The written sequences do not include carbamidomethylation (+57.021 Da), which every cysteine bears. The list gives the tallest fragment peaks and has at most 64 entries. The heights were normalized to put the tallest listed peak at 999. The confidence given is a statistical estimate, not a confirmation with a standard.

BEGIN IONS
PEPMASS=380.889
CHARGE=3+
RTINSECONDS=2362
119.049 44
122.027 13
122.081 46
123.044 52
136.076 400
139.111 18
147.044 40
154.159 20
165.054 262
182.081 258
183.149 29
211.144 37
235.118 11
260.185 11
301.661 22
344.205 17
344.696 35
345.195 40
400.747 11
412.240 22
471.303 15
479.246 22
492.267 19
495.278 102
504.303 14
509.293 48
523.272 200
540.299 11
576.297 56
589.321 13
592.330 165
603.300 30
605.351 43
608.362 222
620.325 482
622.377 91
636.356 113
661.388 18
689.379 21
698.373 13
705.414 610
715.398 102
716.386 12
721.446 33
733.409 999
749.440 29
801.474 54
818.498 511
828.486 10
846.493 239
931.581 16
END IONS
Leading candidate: LPHRTQILY (prob. 99%)
Elemental formula: C53H85N15O13
Intensity explained: 70%
Backbone bonds with an ion: 6 of 8
Protein match: tRNA (adenine(58)-N(1))-methyltransferase catalytic subunit TRMT61A (TRMT61A, Q96FX7)
Location: 80-88
Matched peaks:
| m/z | ion |
|---|---|
| 136.076 | immonium Y |
| 182.081 | y1 |
| 183.149 | a2 |
| 211.144 | b2 |
| 235.118 | int(PH) |
| 492.267 | int(PHRT) |
| 504.303 | b4 |
| 523.272 | int(HRTQ) |
| 605.351 | b5 |
| 620.325 | y5-NH3 |
| 705.414 | a6 |
| 715.398 | b6-H2O |
| 716.386 | b6-NH3 |
| 733.409 | b6 |
| 818.498 | a7 |
| 828.486 | b7-H2O |
| 846.493 | b7 |

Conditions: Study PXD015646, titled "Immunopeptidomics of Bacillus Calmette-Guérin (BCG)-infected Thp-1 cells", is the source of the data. The sample: organism: Homo sapiens infected with Mycobacterium bovis BCG; strain: THP-1; material: macrophage-like cells (PMA-differentiated); treatment: infection with BCG-GFP; extract: HLA class I-bound peptides (W6/32 immunoprecipitation); fraction: pooled odd HPLC fractions. Was there a digestion step? No, the peptides were measured without protease treatment. Instrument for these spectra: Orbitrap Fusion Lumos.